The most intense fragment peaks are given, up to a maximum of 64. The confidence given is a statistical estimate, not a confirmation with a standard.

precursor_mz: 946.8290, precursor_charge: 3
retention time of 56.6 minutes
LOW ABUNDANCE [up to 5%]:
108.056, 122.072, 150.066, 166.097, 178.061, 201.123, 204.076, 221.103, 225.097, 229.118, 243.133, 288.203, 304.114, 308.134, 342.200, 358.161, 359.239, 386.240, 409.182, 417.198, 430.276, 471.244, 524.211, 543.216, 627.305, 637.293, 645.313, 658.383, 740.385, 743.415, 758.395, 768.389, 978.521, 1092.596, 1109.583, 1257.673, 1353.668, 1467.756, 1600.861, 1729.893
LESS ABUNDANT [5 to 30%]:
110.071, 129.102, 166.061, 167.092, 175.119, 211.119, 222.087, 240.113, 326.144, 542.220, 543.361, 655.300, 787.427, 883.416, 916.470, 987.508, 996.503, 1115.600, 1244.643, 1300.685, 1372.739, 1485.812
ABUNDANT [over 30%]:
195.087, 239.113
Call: THSTDILDLLEDLKEKAEEDLAALR (prob. 50%) or THSTDILDLLEDIKEKAEEDLAALR (prob. 50%)
Mass alone cannot separate the I and L versions.
Peaks accounted for (first sequence):
110.071: imm(H)
175.119: y1
201.123: internal DI-CO
211.119: a2
221.103: b2-H2O
225.097: internal HS
229.118: internal DI
239.113: b2
243.133: internal LE
288.203: y2
304.114: internal STD
308.134: b3-H2O
326.144: b3
342.200: internal DIL
358.161: internal LED
359.239: y3
386.240: internal KEK
409.182: b4-H2O
417.198: internal STDI
430.276: y4
471.244: internal DLLE
524.211: b5-H2O
542.220: b5
543.361: y5
627.305: a6
637.293: b6-H2O
655.300: b6
658.383: y6
743.415: y13^2
768.389: b7
787.427: y7
883.416: b8
916.470: y8
987.508: y9
996.503: b9
1092.596: y19^2
1109.583: b10
1115.600: y10
1244.643: y11
1300.685: y23^2
1372.739: y12
1485.812: y13
1600.861: y14
1729.893: y15

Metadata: Species: Prorocentrum donghaiense. Peptides were produced with trypsin as the protease. MS/MS on Q Exactive HF, fragmentation by HCD.